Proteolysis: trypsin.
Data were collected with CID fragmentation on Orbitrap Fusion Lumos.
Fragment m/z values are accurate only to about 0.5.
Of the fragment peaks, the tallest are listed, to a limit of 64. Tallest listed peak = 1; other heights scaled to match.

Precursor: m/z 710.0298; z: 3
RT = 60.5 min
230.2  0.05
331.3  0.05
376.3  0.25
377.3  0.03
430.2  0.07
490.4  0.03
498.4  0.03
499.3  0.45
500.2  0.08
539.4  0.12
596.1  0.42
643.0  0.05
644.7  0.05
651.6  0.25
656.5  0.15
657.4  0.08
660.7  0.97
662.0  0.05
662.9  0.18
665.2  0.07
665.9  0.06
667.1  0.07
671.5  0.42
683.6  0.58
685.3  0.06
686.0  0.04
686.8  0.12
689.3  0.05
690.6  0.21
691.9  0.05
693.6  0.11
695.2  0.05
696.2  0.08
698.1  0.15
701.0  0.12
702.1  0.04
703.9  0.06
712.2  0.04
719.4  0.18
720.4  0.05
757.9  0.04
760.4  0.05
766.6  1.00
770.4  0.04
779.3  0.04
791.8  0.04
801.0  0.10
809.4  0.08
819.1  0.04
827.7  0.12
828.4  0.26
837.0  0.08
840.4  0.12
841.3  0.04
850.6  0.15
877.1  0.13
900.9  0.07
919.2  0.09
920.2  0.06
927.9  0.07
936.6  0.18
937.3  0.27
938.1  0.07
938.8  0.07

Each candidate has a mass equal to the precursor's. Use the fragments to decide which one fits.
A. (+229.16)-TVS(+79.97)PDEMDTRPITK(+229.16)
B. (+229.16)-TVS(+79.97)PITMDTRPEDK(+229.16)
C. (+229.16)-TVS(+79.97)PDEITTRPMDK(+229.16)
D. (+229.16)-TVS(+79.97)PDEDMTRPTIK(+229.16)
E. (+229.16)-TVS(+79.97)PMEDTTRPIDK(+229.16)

C
The counts of b and y ions that match are 9 for A, 6 for B, 12 for C, 9 for D and 7 for E.

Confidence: 0.99
Annotation: 331.3 (b1), 376.3 (y1), 377.3 (y1 isotope), 430.2 (b2), 499.3 (b3-H3PO4), 500.2 (b3-H3PO4 isotope), 539.4 (y7^2), 596.1 (y8^2), 651.6 (y9-H2O^2), 656.5 (b10-H3PO4^2), 660.7 (y9^2), 719.4 (y4), 720.4 (y4 isotope), 766.6 (y11^2), 770.4 (b12-H3PO4^2), 801.0 (y12-H3PO4^2), 809.4 (b5), 840.4 (b6-H3PO4), 841.3 (b6-H3PO4 isotope), 877.1 (b13^2)